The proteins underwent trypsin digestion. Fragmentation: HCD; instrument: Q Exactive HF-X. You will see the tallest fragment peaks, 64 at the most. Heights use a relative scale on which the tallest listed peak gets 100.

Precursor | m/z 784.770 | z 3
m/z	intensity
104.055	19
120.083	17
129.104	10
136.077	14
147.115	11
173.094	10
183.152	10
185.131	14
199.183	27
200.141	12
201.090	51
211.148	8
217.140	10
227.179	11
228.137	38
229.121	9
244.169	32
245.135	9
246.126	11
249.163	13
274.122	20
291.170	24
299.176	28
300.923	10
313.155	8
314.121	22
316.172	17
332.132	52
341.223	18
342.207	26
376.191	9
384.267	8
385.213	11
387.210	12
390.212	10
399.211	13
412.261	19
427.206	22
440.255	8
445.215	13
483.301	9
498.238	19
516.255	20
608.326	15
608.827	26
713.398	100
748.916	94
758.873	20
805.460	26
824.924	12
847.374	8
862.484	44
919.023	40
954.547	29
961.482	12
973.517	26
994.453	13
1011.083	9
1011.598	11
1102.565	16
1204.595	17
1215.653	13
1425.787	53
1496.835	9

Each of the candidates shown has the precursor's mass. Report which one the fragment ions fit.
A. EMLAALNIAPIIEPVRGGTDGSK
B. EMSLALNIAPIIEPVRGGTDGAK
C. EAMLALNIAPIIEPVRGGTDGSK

Choice C, EAMLALNIAPIIEPVRGGTDGSK. Matched ions (b and y): 16 for A, 2 for B and 19 for C.

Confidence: 0.99
Ion assignments: 147.12 = y1 | 291.17 = y3 | 973.52 = y10 | 1102.57 = y11 | 1215.65 = y12 | 608.33 = y12++ | 1425.79 = y14 | 713.40 = y14++ | 1496.84 = y15 | 748.92 = y15++ | 805.46 = y16++ | 862.48 = y17++ | 919.02 = y18++ | 954.55 = y19++ | 1011.08 = y20++ | 201.09 = b2 | 332.13 = b3 | 445.22 = b4 | 516.26 = b5 | 129.10 = y1-H2O | 274.12 = y6-NH3++ | 314.12 = b3-H2O | 427.21 = b4-H2O | 173.09 = a2 | 183.15 = internal PI-CO | 185.13 = internal LA | 199.18 = internal II-CO | 200.14 = internal LN-CO | 211.15 = internal PI | 217.14 = internal ML-CO | 227.18 = internal II | 228.14 = internal LN | 245.14 = internal ML | 299.18 = internal ALN | 316.17 = internal AML | 341.22 = internal LNI | 387.21 = internal AMLA | 412.26 = internal LALN | 104.06 = immonium M